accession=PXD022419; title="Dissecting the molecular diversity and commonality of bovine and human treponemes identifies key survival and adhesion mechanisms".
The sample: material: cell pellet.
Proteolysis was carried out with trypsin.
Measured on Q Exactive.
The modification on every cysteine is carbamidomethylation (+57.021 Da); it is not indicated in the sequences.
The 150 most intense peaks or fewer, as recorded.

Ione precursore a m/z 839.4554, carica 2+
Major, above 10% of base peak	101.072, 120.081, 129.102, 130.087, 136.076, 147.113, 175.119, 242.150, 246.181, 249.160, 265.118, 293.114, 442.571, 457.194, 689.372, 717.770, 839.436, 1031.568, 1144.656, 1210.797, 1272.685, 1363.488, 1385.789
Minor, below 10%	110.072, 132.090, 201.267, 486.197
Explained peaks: 101.072 Imm-Q | 129.102 y_1-H2O | 130.087 y_1-NH3 | 136.076 Imm-Y | 147.113 y_1 | 242.150 LQ internal | 246.181 y_2 | 265.118 a_2 | 293.114 b_2 | 689.372 y_7 | 1031.568 y_10 | 1144.656 y_11 | 1272.685 y_12 | 1385.789 y_13
Likeliest peptide: YELQLVSRPAGMSVK, probability 99%
PTMs: none
Formula: C74H124N20O22S
Calculated mass: 1676.8920 Da
Mass error: +2.5 ppm
Share of listed intensity explained: 77%
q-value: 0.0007
From protein: DUF4105 domain-containing protein (TPHV1_310011, A0A0B7GXR2)